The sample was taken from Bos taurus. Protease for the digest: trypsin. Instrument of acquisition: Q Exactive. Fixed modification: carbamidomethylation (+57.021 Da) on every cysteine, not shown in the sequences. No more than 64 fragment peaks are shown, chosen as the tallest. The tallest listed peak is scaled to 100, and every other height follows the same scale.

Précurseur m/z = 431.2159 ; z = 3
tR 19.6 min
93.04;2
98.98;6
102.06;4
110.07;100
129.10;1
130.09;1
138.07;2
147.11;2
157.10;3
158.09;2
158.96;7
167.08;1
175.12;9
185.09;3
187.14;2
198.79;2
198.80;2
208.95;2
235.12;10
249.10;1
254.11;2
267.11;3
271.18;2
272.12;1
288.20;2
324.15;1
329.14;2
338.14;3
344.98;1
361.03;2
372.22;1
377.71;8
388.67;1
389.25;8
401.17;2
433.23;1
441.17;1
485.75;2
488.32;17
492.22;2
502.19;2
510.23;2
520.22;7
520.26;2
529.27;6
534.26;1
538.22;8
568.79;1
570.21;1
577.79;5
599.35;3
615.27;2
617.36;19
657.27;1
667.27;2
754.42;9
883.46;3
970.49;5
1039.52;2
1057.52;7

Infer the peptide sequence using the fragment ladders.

Taking the precursor at m/z 431.2159 with its charge of 3+, we get a neutral mass of 1290.626 Da.

y ladder from the C-terminus, baseline water + proton = 19.018:
y1 175.12: +156.10 = R
y2 288.20: +113.08 = L/I
y3 389.25: +101.05 = T
y4 488.32: +99.07 = V
y5 617.36: +129.04 = E
y6 754.42: +137.06 = H
y7 883.46: +129.04 = E
y8 970.49: +87.03 = S
y9 1057.52: +87.03 = S
MH+ - last y ion: 234.11 = a gap that may be A + Y, or F + S, or H + P (this step gives no order)

b series, read from the N-terminus, starting from a proton (1.007):
b2 235.12: +234.11 = a gap that may be A + Y, or F + S, or H + P (this step gives no order)
b 538.22: +303.10 = a gap, not read here

From these steps alone: [234.11]SSEHEVTLR. Any L could be I.

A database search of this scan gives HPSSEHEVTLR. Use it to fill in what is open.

234.11: HP, 234.112 by calculation
Calculated mass 1290.632 Da; observed 1290.626 Da.

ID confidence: confident
Fragment matches:
175.12 → y1
288.20 → y2
389.25 → y3
488.32 → y4
617.36 → y5
754.42 → y6
377.71 → y6(2+)
883.46 → y7
970.49 → y8
485.75 → y8(2+)
1057.52 → y9
529.27 → y9(2+)
577.79 → y10(2+)
235.12 → b2
538.22 → b5
338.14 → b6(2+)
158.09 → y1-NH3
271.18 → y2-NH3
372.22 → y3-NH3
599.35 → y5-H2O
433.23 → y7-H2O(2+)
1039.52 → y9-H2O
520.26 → y9-H2O(2+)
568.79 → y10-H2O(2+)
520.22 → b5-H2O
657.27 → b6-H2O
329.14 → b6-H2O(2+)
510.23 → a5
157.10 → internal PS-CO
167.08 → internal PS-H2O
185.09 → internal PS
249.10 → internal EH-H2O
254.11 → internal PSS-H2O
267.11 → internal EH
272.12 → internal PSS
401.17 → internal PSSE
441.17 → internal SSEH
667.27 → internal PSSEHE
102.06 → immonium E
110.07 → immonium H